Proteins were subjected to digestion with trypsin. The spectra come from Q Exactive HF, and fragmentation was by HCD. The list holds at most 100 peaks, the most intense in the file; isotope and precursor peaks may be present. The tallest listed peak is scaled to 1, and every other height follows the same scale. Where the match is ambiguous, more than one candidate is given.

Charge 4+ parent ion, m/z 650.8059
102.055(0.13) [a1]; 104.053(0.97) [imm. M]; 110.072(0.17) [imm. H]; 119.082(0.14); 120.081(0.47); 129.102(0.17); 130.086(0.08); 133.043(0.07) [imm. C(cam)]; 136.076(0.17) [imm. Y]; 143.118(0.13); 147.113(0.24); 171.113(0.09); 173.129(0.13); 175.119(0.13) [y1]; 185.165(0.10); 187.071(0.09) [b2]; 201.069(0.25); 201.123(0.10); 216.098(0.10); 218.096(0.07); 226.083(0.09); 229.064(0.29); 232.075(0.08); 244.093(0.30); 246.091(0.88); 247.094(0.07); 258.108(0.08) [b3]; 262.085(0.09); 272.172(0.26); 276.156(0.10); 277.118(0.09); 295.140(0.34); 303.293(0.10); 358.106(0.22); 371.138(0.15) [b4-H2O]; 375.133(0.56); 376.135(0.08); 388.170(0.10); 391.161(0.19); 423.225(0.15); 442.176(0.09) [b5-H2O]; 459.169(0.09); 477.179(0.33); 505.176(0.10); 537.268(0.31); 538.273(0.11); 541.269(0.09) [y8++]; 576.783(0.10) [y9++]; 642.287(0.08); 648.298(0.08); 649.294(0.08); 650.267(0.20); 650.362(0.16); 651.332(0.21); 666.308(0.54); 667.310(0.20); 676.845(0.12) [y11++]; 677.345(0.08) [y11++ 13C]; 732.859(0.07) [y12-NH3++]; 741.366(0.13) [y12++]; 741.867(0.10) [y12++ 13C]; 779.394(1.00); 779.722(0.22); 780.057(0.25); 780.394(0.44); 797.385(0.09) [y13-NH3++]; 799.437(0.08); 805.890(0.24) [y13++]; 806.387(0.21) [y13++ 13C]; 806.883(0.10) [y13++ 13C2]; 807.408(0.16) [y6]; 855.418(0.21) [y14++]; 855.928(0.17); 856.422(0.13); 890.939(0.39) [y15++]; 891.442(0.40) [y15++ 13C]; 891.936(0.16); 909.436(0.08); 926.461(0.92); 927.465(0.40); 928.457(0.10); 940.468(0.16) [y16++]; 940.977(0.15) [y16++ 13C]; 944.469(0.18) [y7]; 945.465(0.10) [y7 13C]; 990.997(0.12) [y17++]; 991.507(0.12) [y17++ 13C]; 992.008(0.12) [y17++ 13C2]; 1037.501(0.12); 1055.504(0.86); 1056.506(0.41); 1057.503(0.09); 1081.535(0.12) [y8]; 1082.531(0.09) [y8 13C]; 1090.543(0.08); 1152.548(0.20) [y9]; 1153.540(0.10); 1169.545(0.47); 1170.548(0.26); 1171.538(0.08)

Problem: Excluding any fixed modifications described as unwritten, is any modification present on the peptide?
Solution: Yes. Modification list: carbamidomethylation on C6.

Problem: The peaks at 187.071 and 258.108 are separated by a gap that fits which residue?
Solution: The interval measures 71.037 and matches alanine (A), residue mass 71.037.

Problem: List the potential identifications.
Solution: EGAMAC[Carbamidomethyl]TVAVEESIAHHYNNQIR 99%